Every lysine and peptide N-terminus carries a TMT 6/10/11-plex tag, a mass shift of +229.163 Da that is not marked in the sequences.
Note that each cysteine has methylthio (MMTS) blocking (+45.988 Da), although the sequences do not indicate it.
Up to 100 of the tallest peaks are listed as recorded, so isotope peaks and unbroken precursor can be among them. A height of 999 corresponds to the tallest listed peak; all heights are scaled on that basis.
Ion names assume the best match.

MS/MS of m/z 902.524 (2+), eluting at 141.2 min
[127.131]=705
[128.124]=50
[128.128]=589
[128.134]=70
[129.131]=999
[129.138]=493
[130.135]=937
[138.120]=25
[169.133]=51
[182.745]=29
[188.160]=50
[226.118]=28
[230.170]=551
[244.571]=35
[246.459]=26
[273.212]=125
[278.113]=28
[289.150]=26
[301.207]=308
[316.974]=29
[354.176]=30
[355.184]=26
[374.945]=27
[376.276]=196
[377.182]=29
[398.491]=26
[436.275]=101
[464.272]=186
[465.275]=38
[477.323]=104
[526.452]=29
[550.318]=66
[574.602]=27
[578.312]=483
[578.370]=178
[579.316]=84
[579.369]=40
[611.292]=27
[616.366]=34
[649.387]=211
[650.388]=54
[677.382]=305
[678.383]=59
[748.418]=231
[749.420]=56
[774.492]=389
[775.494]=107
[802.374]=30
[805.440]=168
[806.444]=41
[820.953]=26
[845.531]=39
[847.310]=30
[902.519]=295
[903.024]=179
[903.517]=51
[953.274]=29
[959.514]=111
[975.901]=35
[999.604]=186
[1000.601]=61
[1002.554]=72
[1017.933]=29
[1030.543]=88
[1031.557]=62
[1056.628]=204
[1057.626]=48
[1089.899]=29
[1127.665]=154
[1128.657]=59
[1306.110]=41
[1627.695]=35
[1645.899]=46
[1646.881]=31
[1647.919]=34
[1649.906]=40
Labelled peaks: y1+ +K at 376.276, y2+ +T at 477.323, y3+ +T at 578.370, y5+ +PV at 774.492, y6+ +A at 845.531, y8+ +PG at 999.604, y9+ +G at 1056.628, y10+ +A at 1127.665, b1+ +A at 301.207, b2+ +Y at 464.272, b3+ +N at 578.312, b4+ +V at 677.382, b5+ +A at 748.418, b6+ +G at 805.440, b8+ +PG at 959.514, b9+ +A at 1030.543, a1+ at 273.212, a2+ at 436.275, a3+ at 550.318, a4+ at 649.387, a9+ at 1002.554, precursor++ at 902.519, int. AGP at 226.118, int. YN at 278.113, int. YNV at 377.182, intact tag at 230.170, reporter at 127.131, reporter at 128.124, reporter at 128.128, reporter at 128.134, reporter at 129.131, reporter at 129.138, reporter at 130.135, b2+ isotope at 465.275, b3+ isotope at 579.316, y3+ isotope at 579.369, a4+ isotope at 650.388, b4+ isotope at 678.383, b5+ isotope at 749.420, y5+ isotope at 775.494, b6+ isotope at 806.444, precursor++ isotope at 903.024, y8+ isotope at 1000.601, y9+ isotope at 1057.626
ID: AYNVAGPGAPVTTK, probability 99%
Explained intensity: 90%; Backbone bonds with an ion: 11 of 13; Taxon: Oryctolagus cuniculus; Measured neutral mass: 1803.033 Da; Residues whose order the peaks leave open: P7-G8, P10-V11

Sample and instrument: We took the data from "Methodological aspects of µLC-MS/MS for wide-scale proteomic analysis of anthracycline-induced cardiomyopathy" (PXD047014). Sample organism: Oryctolagus cuniculus. Protein digestion was performed with trypsin. Instrument used: Q Exactive. Fragmentation used: HCD.